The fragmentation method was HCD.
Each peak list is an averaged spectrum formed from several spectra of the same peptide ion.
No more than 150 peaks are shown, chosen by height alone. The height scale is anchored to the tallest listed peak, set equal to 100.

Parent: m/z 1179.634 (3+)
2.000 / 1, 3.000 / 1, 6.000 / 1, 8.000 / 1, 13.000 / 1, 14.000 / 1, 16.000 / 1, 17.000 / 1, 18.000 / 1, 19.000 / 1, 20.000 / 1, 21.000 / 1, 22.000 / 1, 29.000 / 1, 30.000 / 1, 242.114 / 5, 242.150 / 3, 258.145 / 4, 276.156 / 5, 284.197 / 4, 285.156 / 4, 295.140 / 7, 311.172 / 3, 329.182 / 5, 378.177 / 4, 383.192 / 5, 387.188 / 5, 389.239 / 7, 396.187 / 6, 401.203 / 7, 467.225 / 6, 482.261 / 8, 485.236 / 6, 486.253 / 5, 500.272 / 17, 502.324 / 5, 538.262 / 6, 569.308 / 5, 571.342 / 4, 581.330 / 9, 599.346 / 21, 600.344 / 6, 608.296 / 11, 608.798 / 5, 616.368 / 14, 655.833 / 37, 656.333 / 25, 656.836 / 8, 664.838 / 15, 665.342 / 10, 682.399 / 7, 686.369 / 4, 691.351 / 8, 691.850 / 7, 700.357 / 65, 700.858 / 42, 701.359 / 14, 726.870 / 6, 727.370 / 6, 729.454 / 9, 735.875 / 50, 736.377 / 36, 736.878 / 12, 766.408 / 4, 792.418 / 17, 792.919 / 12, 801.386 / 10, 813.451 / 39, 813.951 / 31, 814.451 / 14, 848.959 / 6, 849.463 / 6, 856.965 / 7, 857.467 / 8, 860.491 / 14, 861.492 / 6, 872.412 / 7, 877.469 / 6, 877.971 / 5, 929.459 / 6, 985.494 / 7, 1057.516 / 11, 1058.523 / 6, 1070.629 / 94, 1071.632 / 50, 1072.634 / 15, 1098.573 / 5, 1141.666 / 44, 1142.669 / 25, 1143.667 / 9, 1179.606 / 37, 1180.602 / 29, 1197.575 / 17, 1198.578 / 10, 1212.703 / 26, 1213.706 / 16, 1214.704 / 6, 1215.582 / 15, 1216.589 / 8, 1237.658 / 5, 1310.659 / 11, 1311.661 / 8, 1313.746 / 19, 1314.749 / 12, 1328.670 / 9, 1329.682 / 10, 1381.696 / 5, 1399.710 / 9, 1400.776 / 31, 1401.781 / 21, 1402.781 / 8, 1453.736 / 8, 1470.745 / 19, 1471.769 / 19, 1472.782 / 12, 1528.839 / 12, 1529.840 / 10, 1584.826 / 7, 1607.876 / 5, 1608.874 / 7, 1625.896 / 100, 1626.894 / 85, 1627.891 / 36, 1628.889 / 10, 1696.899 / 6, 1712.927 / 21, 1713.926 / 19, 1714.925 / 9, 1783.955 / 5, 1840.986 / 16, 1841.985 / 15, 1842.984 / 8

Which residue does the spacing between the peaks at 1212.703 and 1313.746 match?
Here the gap is 101.043, a match for threonine (T) with its residue mass of 101.048.

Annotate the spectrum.
276.156 = y2 | 389.239 = y3 | 502.324 = y4 | 616.368 = y5 | 729.454 = y6 | 860.491 = y7 | 1070.629 = y9 | 1141.666 = y10 | 571.342 = y10 2+ | 1212.703 = y11 | 1313.746 = y12 | 1400.776 = y13 | 1528.839 = y15 | 1625.896 = y16 | 813.451 = y16 2+ | 1712.927 = y17 | 856.965 = y17 2+ | 1783.955 = y18 | 1840.986 = y19 | 401.203 = b4 | 500.272 = b5 | 599.346 = b6 | 686.369 = b7 | 929.459 = b9 | 1057.516 = b10 | 1215.582 = b12 | 1328.670 = b13 | 1399.710 = b14 | 1470.745 = b15 | 1696.899 = b17 | 258.145 = y2-H2O | 1607.876 = y16-H2O | 1608.874 = y16-NH3 | 383.192 = b4-H2O | 482.261 = b5-H2O | 581.330 = b6-H2O | 1197.575 = b12-H2O | 1310.659 = b13-H2O | 1381.696 = b14-H2O | 242.114 = int SPG | 242.150 = int LGA | 284.197 = int LLG | 329.182 = int LGAS | 387.188 = int GTEV | 485.236 = int PGASTA | 569.308 = int PIMLN | 682.399 = int PIMLNL | 600.344 = b6 13C | 813.951 = y16 2+ 13C | 814.451 = y16 2+ 13C2 | 857.467 = y17 2+ 13C | 861.492 = y7 13C | 1058.523 = b10 13C | 1071.632 = y9 13C | 1072.634 = y9 13C2 | 1142.669 = y10 13C | 1143.667 = y10 13C2 | 1198.578 = b12-H2O 13C | 1213.706 = y11 13C | 1214.704 = y11 13C2 | 1216.589 = b12 13C | 1311.661 = b13-H2O 13C | 1314.749 = y12 13C | 1329.682 = b13 13C | 1401.781 = y13 13C | 1402.781 = y13 13C2 | 1471.769 = b15 13C | 1472.782 = b15 13C2 | 1529.840 = y15 13C | 1626.894 = y16 13C | 1627.891 = y16 13C2 | 1628.889 = y16 13C3 | 1713.926 = y17 13C | 1714.925 = y17 13C2 | 1841.985 = y19 13C | 1842.984 = y19 13C2

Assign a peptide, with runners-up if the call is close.
LGTEVVSDQQGTIAALLGASPGASTAAPIMLNLLEK
Reliability: 99%
Competing matches: none found

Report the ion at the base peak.
The signal at m/z 1625.896 is annotated y16: the last 16 residues (PGASTAAPIMLNLLEK), charge 1+.

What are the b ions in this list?
b4, b5, b6, b7, b9, b10, b12, b13, b14, b15 and b17.

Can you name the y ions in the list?
y2, y3, y4, y5, y6, y7, y9, y10, y11, y12, y13, y15, y16, y17, y18 and y19.

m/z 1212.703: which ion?
For m/z 1212.703, the assignment is y11: the last 11 residues (AAPIMLNLLEK), charge 1+.